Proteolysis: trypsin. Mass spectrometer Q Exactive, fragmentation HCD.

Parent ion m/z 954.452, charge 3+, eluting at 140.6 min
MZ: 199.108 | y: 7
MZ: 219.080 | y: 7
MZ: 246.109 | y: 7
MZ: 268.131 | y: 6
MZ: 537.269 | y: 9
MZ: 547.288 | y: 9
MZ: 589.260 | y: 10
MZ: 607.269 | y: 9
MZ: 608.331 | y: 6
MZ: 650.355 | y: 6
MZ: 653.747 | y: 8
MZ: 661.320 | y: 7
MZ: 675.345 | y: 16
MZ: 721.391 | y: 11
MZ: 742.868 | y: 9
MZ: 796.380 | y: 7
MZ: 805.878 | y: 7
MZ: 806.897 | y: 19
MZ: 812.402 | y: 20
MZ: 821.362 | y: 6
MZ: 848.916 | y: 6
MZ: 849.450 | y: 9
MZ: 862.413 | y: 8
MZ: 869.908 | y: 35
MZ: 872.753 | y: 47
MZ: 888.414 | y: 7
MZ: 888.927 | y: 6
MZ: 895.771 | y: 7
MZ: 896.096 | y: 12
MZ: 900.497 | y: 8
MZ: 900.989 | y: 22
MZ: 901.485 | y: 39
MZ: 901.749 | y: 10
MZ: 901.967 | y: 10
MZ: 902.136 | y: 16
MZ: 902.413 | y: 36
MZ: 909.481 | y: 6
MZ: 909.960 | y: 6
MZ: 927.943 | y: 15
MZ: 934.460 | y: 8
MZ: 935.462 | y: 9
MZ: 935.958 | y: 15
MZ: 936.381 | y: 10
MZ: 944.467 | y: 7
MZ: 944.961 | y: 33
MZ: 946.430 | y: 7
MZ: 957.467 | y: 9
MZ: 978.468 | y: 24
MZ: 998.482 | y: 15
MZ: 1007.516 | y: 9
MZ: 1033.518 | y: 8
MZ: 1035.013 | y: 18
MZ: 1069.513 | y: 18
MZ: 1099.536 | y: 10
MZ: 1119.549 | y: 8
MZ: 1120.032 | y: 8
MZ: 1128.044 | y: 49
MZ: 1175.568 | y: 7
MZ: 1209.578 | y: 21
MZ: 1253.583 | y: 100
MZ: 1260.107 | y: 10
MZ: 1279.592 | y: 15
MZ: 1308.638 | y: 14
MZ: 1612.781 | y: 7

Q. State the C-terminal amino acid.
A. Arginine, i.e. R.

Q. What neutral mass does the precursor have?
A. 2860.334 Da, the result of (m/z minus 1.00728) times 3.

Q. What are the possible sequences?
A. SASPTYGELTNQGASTNIAWHQASVDR
Posterior probability: 0.99

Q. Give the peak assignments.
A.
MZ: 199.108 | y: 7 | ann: unassigned
MZ: 219.080 | y: 7 | ann: unassigned
MZ: 246.109 | y: 7 | ann: b3
MZ: 268.131 | y: 6 | ann: unassigned
MZ: 537.269 | y: 9 | ann: unassigned
MZ: 547.288 | y: 9 | ann: y5
MZ: 589.260 | y: 10 | ann: b6-H2O
MZ: 607.269 | y: 9 | ann: b6
MZ: 608.331 | y: 6 | ann: unassigned
MZ: 650.355 | y: 6 | ann: unassigned
MZ: 653.747 | y: 8 | ann: unassigned
MZ: 661.320 | y: 7 | ann: internal PTYGEL
MZ: 675.345 | y: 16 | ann: y6
MZ: 721.391 | y: 11 | ann: unassigned
MZ: 742.868 | y: 9 | ann: y13^2+
MZ: 796.380 | y: 7 | ann: unassigned
MZ: 805.878 | y: 7 | ann: unassigned
MZ: 806.897 | y: 19 | ann: y15^2+
MZ: 812.402 | y: 20 | ann: y7
MZ: 821.362 | y: 6 | ann: unassigned
MZ: 848.916 | y: 6 | ann: unassigned
MZ: 849.450 | y: 9 | ann: unassigned
MZ: 862.413 | y: 8 | ann: y16-NH3^2+
MZ: 869.908 | y: 35 | ann: unassigned
MZ: 872.753 | y: 47 | ann: y24^3+
MZ: 888.414 | y: 7 | ann: b9-H2O
MZ: 888.927 | y: 6 | ann: unassigned
MZ: 895.771 | y: 7 | ann: unassigned
MZ: 896.096 | y: 12 | ann: unassigned
MZ: 900.497 | y: 8 | ann: unassigned
MZ: 900.989 | y: 22 | ann: unassigned
MZ: 901.485 | y: 39 | ann: unassigned
MZ: 901.749 | y: 10 | ann: unassigned
MZ: 901.967 | y: 10 | ann: unassigned
MZ: 902.136 | y: 16 | ann: unassigned
MZ: 902.413 | y: 36 | ann: unassigned
MZ: 909.481 | y: 6 | ann: unassigned
MZ: 909.960 | y: 6 | ann: unassigned
MZ: 927.943 | y: 15 | ann: y17^2+
MZ: 934.460 | y: 8 | ann: unassigned
MZ: 935.462 | y: 9 | ann: unassigned
MZ: 935.958 | y: 15 | ann: unassigned
MZ: 936.381 | y: 10 | ann: unassigned
MZ: 944.467 | y: 7 | ann: unassigned
MZ: 944.961 | y: 33 | ann: unassigned
MZ: 946.430 | y: 7 | ann: unassigned
MZ: 957.467 | y: 9 | ann: unassigned
MZ: 978.468 | y: 24 | ann: y18^2+
MZ: 998.482 | y: 15 | ann: y8
MZ: 1007.516 | y: 9 | ann: unassigned
MZ: 1033.518 | y: 8 | ann: unassigned
MZ: 1035.013 | y: 18 | ann: y19^2+
MZ: 1069.513 | y: 18 | ann: y9
MZ: 1099.536 | y: 10 | ann: y20^2+
MZ: 1119.549 | y: 8 | ann: unassigned
MZ: 1120.032 | y: 8 | ann: unassigned
MZ: 1128.044 | y: 49 | ann: y21^2+
MZ: 1175.568 | y: 7 | ann: unassigned
MZ: 1209.578 | y: 21 | ann: y22^2+
MZ: 1253.583 | y: 100 | ann: unassigned
MZ: 1260.107 | y: 10 | ann: y23^2+
MZ: 1279.592 | y: 15 | ann: unassigned
MZ: 1308.638 | y: 14 | ann: y24^2+
MZ: 1612.781 | y: 7 | ann: y15